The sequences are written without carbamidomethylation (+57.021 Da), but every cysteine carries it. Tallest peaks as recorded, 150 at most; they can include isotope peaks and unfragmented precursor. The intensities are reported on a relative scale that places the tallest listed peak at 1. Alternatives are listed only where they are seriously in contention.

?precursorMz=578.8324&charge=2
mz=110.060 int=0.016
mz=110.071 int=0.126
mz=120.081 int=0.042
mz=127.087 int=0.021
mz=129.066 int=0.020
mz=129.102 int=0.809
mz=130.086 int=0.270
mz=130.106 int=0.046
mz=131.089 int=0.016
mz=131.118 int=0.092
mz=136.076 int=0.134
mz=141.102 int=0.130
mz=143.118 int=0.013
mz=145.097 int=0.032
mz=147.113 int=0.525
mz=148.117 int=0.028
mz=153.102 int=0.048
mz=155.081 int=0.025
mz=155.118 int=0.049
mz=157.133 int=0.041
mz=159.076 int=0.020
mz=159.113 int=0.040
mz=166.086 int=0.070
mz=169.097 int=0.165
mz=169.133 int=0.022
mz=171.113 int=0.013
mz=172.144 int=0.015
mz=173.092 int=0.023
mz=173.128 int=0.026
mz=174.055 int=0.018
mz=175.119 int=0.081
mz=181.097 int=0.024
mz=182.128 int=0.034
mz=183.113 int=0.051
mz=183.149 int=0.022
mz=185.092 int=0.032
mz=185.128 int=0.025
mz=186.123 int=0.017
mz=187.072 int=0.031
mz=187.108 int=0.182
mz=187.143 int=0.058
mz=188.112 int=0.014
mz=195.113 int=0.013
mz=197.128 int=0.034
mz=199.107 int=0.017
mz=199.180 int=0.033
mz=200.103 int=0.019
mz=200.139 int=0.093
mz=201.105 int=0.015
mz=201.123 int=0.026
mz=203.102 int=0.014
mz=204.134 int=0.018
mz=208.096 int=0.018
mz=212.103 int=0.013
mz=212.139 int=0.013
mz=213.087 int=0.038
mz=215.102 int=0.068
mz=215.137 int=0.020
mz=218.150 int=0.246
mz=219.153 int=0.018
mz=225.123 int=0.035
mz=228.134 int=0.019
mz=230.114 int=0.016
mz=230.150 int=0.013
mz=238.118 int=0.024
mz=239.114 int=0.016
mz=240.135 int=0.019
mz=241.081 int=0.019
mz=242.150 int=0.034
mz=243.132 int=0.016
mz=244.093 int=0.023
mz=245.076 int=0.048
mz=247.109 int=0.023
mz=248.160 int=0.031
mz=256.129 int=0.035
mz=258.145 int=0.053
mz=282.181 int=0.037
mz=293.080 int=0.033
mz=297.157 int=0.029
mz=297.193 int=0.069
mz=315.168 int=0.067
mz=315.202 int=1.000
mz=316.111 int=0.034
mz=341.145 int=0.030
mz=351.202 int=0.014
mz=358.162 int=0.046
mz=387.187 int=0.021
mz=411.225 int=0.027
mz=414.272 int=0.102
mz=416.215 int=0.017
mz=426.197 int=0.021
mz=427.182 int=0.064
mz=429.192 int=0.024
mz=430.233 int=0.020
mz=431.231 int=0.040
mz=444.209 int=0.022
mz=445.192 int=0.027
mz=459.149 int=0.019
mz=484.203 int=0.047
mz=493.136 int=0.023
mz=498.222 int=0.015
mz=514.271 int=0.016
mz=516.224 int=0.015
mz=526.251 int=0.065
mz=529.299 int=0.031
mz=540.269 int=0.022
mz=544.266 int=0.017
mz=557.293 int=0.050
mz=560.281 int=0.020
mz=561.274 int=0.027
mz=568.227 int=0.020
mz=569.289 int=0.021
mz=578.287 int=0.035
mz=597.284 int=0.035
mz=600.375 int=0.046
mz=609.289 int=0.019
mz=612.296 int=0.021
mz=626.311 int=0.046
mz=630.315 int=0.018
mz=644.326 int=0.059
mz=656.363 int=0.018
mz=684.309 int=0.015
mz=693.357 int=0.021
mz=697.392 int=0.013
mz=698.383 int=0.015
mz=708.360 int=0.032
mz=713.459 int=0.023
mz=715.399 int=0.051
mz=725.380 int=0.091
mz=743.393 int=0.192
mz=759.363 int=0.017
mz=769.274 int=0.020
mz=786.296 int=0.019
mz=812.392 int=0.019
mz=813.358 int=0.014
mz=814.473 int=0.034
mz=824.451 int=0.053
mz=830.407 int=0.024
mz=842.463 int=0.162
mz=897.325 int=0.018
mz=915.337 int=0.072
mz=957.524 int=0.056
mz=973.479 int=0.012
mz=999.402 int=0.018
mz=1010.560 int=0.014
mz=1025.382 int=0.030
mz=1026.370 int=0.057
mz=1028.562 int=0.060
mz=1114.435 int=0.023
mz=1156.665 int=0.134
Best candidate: KADELSVVPAK (secure, 99%)
Mods: none | Calculated monoisotopic mass: 1155.6499 Da | Mass error: +0.3 ppm | Intensity explained: 64% | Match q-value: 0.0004 | Residues whose order the peaks leave open: none
Marked peaks: 129.102 y1-H2O | 130.086 y1-NH3 | 130.106 y1-H2O isotope | 131.089 y1-NH3 isotope | 141.102 int. PA-CO | 147.113 y1 | 148.117 y1 isotope | 159.076 int. AD-CO | 159.113 int. SV-CO | 169.097 int. PA | 169.133 int. VP-CO | 172.144 a2 | 182.128 b2-H2O | 183.113 b2-NH3 | 187.072 int. AD | 187.108 int. SV | 188.112 int. SV isotope | 197.128 int. VP | 200.139 b2 | 201.123 y2-NH3 | 215.137 int. EL-CO | 218.150 y2 | 219.153 y2 isotope | 225.123 int. EL-H2O | 243.132 int. EL | 245.076 int. DE | 297.157 b3-H2O | 297.193 y3-H2O | 315.168 b3 | 315.202 y3 | 316.111 int. ADE | 358.162 int. DEL | 414.272 y4 | 416.215 a4 | 426.197 b4-H2O | 427.182 b4-NH3 | 444.209 b4 | 445.192 int. DELS | 529.299 a5 | 540.269 b5-NH3 | 557.293 b5 | 600.375 y6 | 626.311 b6-H2O | 644.326 b6 | 713.459 y7 | 715.399 a7 | 725.380 b7-H2O | 743.393 b7 | 824.451 b8-H2O | 842.463 b8 | 957.524 y9 | 1010.560 b10 | 1028.562 y10

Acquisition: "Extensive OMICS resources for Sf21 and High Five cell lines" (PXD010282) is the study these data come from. Species listed for the study: Spodoptera frugiperda and Trichoplusia ni. Sample conditions: strain: Sf21; material: cells; extract: tryptic peptides, high pH reversed-phase prefractionated; method: MaxQuant Andromeda peak list, HCD FTMS. The digesting enzyme was trypsin. Multiply charged fragments may be listed at their singly charged m/z, since the data were charge-deconvoluted.